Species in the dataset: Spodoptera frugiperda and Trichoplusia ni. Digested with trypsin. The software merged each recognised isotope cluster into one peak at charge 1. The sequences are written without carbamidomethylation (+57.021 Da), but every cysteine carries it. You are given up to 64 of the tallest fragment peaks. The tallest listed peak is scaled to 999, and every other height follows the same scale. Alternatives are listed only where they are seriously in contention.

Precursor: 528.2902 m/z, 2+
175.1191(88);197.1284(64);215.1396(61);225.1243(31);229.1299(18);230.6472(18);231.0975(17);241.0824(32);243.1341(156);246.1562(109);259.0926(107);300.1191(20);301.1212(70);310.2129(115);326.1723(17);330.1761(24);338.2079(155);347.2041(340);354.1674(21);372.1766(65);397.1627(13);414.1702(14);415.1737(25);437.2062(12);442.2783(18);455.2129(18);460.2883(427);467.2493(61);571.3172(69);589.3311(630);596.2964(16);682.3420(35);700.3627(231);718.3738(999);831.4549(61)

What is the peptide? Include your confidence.
(pyro)-QLIEELTAR
Reliability: very high

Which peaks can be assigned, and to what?
175.1191 y_1; 197.1284 a_2; 215.1396 int LT; 225.1243 b_2; 229.1299 y_2-NH3; 230.6472 y_4^2+; 231.0975 int EE-CO; 241.0824 int EE-H2O; 243.1341 int IE; 246.1562 y_2; 259.0926 int EE; 310.2129 a_3; 330.1761 y_3-NH3; 338.2079 b_3; 347.2041 y_3; 354.1674 int IEE-H2O; 372.1766 int IEE; 442.2783 y_4-H2O; 460.2883 y_4; 467.2493 b_4; 571.3172 y_5-H2O; 589.3311 y_5; 596.2964 b_5; 700.3627 y_6-H2O; 718.3738 y_6; 831.4549 y_7

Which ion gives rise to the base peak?
Ion y_6 is the peak at m/z 718.3738: the last 6 residues (EELTAR), charge 1+.

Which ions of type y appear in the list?
y1, y2, y3, y4, y5, y6 and y7.

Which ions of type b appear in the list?
b2, b3, b4 and b5.

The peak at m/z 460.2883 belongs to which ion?
Peak m/z 460.2883 -> y_4: the last 4 residues (LTAR), charge 1+.